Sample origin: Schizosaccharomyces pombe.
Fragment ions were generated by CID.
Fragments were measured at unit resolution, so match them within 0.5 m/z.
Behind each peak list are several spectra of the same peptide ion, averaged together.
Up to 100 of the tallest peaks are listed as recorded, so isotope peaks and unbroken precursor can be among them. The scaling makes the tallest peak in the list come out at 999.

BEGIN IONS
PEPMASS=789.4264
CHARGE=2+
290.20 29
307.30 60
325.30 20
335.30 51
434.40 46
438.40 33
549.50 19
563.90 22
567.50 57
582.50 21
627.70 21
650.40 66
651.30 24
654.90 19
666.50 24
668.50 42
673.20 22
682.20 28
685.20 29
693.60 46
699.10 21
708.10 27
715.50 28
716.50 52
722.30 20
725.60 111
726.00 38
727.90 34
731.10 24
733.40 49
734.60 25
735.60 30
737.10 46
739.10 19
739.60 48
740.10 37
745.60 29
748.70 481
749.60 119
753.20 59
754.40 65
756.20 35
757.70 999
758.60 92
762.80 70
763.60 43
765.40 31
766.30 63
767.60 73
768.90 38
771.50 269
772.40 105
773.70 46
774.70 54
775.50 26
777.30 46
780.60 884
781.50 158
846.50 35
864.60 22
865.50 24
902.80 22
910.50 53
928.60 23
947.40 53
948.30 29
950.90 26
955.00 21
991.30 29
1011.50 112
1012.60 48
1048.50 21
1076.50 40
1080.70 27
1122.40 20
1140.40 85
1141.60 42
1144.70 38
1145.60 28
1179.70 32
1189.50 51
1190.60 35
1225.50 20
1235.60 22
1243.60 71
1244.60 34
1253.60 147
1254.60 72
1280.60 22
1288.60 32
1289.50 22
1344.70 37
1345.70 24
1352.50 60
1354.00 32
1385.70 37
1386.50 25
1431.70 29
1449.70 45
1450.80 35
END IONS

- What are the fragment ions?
  335.30 -> y(3) +TSK, 434.40 -> y(4) +V, 1011.50 -> y(9), 1140.40 -> y(10) +E, 1253.60 -> y(11) +L, 1449.70 -> y(13) +PV, 725.60 -> y(13)++, 325.30 -> b(3) +KPV, 438.40 -> b(4) +L, 928.60 -> b(8), 1144.70 -> b(10) +SE, 1243.60 -> b(11) +V, 1344.70 -> b(12) +T, 1122.40 -> y(10)-H2O, 1235.60 -> y(11)-H2O, 307.30 -> b(3)-H2O, 780.60 -> prec-H2O++, 1012.60 -> y(9) isotope, 1141.60 -> y(10) isotope, 1145.60 -> b(10) isotope, 1244.60 -> b(11) isotope, 1254.60 -> y(11) isotope, 1345.70 -> b(12) isotope, 1450.80 -> y(13) isotope

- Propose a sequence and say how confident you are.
  * KPVLETLM(+15.99)SEVTSK	99%

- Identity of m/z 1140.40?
  m/z 1140.40: y(10), the last 10 residues (ETLMSEVTSK), charge 1+.